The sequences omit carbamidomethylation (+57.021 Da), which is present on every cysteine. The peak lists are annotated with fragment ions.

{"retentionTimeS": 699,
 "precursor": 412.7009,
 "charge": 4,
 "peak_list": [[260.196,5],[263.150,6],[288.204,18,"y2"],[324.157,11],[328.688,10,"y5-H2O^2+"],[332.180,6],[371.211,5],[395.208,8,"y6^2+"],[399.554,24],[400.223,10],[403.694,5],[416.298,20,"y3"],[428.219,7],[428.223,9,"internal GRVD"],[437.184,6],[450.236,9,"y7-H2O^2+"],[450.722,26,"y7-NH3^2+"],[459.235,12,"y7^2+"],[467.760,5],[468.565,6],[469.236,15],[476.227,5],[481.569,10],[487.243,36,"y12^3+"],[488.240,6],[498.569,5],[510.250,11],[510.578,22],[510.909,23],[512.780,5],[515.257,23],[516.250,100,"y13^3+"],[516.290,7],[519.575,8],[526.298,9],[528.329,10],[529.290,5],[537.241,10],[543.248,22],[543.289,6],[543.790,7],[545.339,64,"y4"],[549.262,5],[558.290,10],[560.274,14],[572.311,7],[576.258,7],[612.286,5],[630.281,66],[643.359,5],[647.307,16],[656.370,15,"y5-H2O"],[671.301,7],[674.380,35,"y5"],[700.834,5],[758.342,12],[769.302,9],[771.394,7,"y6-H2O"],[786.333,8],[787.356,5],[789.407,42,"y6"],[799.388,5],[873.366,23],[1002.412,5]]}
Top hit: TSGRVDDQDEEKIR, 0.99
Mods: none
Formula: C65H110N22O28
Error: -7.0 ppm
Matched intensity: 44%
Backbone bonds with an ion: 8 of 13
Source protein: Adenylate kinase (adk_2, A0AAC9CZL4)
Position in protein: 131-144
Observed mass: 1646.774 Da
Order not fixed by the main ion series: G3-D7, I13-R14

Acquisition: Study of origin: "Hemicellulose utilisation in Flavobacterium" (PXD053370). The sample was prepared from Flavobacterium sp. F52. Proteolysis: trypsin. Instrument = Orbitrap Fusion.